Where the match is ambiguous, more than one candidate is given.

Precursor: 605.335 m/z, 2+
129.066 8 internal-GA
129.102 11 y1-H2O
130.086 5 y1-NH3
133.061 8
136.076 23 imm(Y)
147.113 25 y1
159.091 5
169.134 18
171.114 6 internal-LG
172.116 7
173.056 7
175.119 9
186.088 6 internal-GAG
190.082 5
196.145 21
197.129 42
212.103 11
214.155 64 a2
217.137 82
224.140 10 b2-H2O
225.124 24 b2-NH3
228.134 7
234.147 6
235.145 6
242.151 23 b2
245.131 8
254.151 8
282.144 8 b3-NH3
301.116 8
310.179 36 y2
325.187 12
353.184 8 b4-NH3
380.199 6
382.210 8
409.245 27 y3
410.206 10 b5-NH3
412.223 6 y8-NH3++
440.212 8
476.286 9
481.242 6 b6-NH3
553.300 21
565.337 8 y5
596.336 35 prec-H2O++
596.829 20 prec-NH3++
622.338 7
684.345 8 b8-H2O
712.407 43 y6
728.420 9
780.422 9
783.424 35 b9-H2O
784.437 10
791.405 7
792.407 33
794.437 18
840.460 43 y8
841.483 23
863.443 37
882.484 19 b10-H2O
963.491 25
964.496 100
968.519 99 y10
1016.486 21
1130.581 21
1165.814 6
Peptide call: QLGAGAFGVVYK 99%
Mods: none
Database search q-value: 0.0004

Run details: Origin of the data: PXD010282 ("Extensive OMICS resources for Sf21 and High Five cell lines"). The study covers Spodoptera frugiperda and Trichoplusia ni. The sample: strain: High Five; material: cells; extract: tryptic peptides, high pH reversed-phase prefractionated; method: MaxQuant Andromeda peak list, HCD FTMS. Digestion was done with trypsin. Where isotope peaks gave a fragment's charge, it was converted to its singly charged m/z.